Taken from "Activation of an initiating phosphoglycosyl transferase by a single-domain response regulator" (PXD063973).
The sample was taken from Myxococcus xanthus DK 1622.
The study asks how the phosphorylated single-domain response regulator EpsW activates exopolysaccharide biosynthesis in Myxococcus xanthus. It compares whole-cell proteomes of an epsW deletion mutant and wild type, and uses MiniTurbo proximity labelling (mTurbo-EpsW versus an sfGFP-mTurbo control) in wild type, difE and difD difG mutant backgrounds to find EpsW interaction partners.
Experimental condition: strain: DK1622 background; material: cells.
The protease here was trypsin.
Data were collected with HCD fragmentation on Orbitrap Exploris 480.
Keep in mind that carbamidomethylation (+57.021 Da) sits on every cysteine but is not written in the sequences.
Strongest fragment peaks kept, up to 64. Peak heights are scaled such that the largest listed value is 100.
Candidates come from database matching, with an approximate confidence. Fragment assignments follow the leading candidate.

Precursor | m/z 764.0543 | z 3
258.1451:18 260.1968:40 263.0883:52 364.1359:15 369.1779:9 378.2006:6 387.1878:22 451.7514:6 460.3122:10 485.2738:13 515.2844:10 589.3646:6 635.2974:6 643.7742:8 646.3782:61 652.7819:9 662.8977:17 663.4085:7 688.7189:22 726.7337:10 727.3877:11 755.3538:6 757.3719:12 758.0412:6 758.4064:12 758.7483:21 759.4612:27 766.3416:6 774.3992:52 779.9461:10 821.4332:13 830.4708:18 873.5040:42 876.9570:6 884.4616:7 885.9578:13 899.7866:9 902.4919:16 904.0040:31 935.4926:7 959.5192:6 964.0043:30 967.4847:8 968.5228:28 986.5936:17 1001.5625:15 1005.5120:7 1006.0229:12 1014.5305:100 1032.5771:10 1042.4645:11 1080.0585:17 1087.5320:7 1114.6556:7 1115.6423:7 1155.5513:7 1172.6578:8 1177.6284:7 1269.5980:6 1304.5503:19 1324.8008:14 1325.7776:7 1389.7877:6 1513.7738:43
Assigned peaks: y2 +KL (260.1968), y4 +TV (460.3122), y6 +GE (646.3782), y7 +I (759.4612), y8 +N (873.5040), y9 +L (986.5936), y10 +E (1115.6423), y11 +G (1172.6578), y14 +PDE (1513.7738), y15 2+ +K (821.4332), y16 2+ +E (885.9578), y17 2+ +V (935.4926), y18 2+ +G (964.0043), y19 2+ +T (1014.5305), y20 2+ +M (1080.0585), b2 +MM (263.0883), b3 +T (364.1359), b12 (1304.5503), b12 2+ (652.7819), b14 2+ +LN (766.3416), y16-H2O 2+ (876.9570), y19-H2O 2+ (1005.5120), y19-NH3 2+ (1006.0229), b12-H2O 2+ (643.7742), precursor-H2O 3+ (758.0412), int EK (258.1451), int TGVE (387.1878)
Peptide: MMTGVEKPDEGELNIGETVKL
Match probability: 0.90
Molecular formula: C97H164N24O35S2
Monoisotopic mass: 2289.1232 Da
Matched intensity: 57%
Backbone bonds with an ion: 15 of 20
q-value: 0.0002
Source protein: Energy-dependent translational throttle protein EttA (mac1, Q1DEU5)
Protein positions: 370-390
Observed mass: 2289.141 Da
Residues whose order the peaks leave open: P8-E10, G16-E17, T18-V19, K20-L21